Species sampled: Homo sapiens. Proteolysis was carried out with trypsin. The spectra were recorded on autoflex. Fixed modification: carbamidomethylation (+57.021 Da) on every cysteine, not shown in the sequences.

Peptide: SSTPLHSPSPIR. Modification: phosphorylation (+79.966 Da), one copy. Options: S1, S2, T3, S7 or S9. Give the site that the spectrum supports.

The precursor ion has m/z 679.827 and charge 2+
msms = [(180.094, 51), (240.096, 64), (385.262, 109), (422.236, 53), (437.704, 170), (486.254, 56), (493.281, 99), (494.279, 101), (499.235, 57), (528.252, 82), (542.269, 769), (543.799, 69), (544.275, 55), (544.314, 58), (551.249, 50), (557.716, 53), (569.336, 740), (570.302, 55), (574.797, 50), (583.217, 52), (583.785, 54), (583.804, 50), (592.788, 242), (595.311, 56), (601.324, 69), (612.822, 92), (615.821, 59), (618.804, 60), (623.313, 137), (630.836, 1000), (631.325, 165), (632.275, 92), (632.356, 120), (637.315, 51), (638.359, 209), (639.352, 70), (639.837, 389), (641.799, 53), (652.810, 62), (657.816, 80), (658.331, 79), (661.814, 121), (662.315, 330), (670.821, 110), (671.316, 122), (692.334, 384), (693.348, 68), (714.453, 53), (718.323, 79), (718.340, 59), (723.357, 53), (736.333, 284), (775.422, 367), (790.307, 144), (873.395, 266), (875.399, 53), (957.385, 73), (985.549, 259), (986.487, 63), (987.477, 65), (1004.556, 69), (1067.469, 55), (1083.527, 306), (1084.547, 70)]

Position of the modification: S7. Written out: SSTPLHS(ph)PSPIR. A fit to y5 at 569.336 and b7 at 790.307 is obtained with S7 and not with S9. Ion evidence (y9^2+ at 542.269, y6 at 736.333 and y9 at 1083.527) fits S7, not T3. Agreement with y9^2+ at 542.269, y6 at 736.333 and y9 at 1083.527 is found for S7 but not for S2.

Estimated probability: 0.98
Matched peaks:
- y3, 385.262
- b5, 486.254
- y9-H3PO4^2+, 493.281
- y9^2+, 542.269
- y10-H3PO4^2+, 543.799
- y5, 569.336
- y10-H2O^2+, 583.785
- y10^2+, 592.788
- b6, 623.313
- prec-H3PO4^2+, 630.836
- y6-H3PO4, 638.359
- prec-H2O^2+, 670.821
- prec-NH3^2+, 671.316
- b7-H3PO4, 692.334
- y6-H2O, 718.323
- y6, 736.333
- y7-H3PO4, 775.422
- b7, 790.307
- y7, 873.395
- y9-H3PO4, 985.549
- y8, 986.487
- y9, 1083.527